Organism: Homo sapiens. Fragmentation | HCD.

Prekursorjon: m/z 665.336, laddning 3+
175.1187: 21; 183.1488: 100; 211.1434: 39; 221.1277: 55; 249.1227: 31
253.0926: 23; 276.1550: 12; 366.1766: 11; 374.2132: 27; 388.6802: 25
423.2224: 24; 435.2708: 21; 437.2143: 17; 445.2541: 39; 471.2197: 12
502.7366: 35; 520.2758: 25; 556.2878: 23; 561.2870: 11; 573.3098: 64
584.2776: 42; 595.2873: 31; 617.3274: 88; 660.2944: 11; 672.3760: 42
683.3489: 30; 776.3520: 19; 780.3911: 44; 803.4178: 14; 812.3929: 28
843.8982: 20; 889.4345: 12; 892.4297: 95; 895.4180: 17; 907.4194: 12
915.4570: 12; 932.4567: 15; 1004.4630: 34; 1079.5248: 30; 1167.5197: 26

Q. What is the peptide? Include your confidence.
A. PLPPIDHSEIDYPPFEK
Assignment confidence: almost certain
Lower-ranked matches: none found

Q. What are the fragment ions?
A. a2 at 183.15 | b2 at 211.14 | y2 at 276.16 | int(IDH) at 366.18 | y3 at 423.22 | int(PPFE) at 471.22 | y4 at 520.28 | y15 3+ at 595.29 | y5 at 617.33 | y6 at 780.39 | y14 2+ at 843.90 | y15 2+ at 892.43 | y7 at 895.42